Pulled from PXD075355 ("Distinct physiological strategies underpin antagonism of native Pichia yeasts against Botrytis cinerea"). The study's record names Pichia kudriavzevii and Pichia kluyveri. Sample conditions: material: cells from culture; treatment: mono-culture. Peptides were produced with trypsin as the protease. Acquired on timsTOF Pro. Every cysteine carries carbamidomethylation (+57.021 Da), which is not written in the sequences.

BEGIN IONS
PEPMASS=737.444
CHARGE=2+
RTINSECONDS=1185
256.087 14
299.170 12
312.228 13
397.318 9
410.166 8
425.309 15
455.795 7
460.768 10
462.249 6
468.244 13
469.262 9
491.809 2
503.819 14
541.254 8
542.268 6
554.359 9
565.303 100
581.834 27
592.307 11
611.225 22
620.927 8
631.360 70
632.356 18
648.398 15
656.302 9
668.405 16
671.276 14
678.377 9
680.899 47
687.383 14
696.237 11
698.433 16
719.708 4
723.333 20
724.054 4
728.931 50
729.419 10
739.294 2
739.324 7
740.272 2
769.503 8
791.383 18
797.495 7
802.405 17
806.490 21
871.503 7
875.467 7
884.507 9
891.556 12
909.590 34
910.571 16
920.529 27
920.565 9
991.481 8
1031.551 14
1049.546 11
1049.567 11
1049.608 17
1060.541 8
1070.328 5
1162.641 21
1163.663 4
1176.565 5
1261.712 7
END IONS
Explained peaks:
y4: 468.244
y5: 565.303
y6: 678.377
y7: 806.490
y8: 920.529
y8 2+: 460.768
y9: 1049.567
y10: 1162.641
y10 2+: 581.834
y11: 1261.712
y11 2+: 631.360
y12 2+: 680.899
b3: 312.228
b4: 425.309
b5: 554.359
b6: 668.405
b8: 909.590
b9 2+: 503.819
y9-H2O: 1031.551
b8-H2O: 891.556
a4: 397.318
prec-NH3 2+: 728.931
Hits:
  IVVIENKIPFSSK (99%)
Formula: C69H116N16O19
Calculated mass: 1472.8603 Da
Matched intensity: 57%
Cleavages seen: 9 of 12
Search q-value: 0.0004